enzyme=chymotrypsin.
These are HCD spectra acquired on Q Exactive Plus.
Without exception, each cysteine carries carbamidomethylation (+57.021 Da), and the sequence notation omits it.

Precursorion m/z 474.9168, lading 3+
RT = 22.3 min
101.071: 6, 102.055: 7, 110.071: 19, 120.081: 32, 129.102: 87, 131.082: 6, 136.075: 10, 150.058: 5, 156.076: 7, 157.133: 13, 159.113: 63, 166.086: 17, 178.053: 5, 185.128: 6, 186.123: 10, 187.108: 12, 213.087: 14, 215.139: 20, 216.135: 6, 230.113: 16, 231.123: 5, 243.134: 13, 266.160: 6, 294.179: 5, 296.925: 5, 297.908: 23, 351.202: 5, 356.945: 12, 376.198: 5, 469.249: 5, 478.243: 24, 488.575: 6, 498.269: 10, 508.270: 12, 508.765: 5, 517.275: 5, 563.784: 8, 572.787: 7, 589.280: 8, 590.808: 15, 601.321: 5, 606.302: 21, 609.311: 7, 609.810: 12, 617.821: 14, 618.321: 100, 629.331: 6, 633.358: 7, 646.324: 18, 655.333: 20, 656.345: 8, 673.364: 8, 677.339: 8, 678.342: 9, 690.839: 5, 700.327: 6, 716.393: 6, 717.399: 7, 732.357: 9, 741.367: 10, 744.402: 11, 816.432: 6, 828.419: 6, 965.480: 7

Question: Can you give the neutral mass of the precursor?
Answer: Neutral mass: 1421.729 Da; formula: (m/z − 1.00728) × 3.

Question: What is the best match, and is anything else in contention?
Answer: IESKHKSDFGKF (99%)

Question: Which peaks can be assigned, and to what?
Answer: 166.086 = y1, 294.179 = y2, 351.202 = y3, 498.269 = y4, 700.327 = y6, 828.419 = y7, 965.480 = y8, 590.808 = y10++, 655.333 = y11++, 243.134 = b2, 629.331 = b11++, 646.324 = y11-H2O++, 215.139 = a2, 102.055 = imm(E), 110.071 = imm(H), 120.081 = imm(F)

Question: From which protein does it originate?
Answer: Calreticulin (CALR, P27797), residues 38 to 49.